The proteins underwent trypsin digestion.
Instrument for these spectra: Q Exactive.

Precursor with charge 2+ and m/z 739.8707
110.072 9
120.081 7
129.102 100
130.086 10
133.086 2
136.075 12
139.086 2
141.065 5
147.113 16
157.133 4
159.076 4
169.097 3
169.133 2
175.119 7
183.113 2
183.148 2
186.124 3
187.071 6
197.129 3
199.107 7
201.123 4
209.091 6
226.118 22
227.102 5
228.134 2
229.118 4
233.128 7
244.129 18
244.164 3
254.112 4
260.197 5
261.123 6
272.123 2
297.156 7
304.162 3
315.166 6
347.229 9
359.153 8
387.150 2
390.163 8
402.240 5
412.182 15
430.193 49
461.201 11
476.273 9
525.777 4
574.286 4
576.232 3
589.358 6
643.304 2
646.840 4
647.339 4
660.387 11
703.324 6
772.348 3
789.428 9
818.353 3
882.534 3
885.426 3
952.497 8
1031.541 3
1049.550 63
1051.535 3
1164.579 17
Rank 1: ADKDPYEALESLK, 99%
Modified residues: none
Chemical formula: C65H103N15O24
Calculated mass: 1477.7300 Da
Precursor mass error: -2.2 ppm
Intensity explained: 76%
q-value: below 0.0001
Peak annotations:
129.102 → y1-H2O
130.086 → y1-NH3
136.075 → Y immonium
147.113 → y1
159.076 → a2
183.113 → internal-SL-H2O
187.071 → b2
201.123 → internal-SL
233.128 → internal-PY-CO
244.129 → internal-DK
260.197 → y2
261.123 → internal-PY
297.156 → b3-H2O
315.166 → b3
347.229 → y3
359.153 → internal-DKD
390.163 → internal-PYE
412.182 → b4-H2O
430.193 → b4
461.201 → internal-PYEA
476.273 → y4
574.286 → y10-NH3++
589.358 → y5
646.840 → y11++
647.339 → y11++ M+1
660.387 → y6
789.428 → y7
952.497 → y8
1031.541 → y9-H2O
1049.550 → y9
1164.579 → y10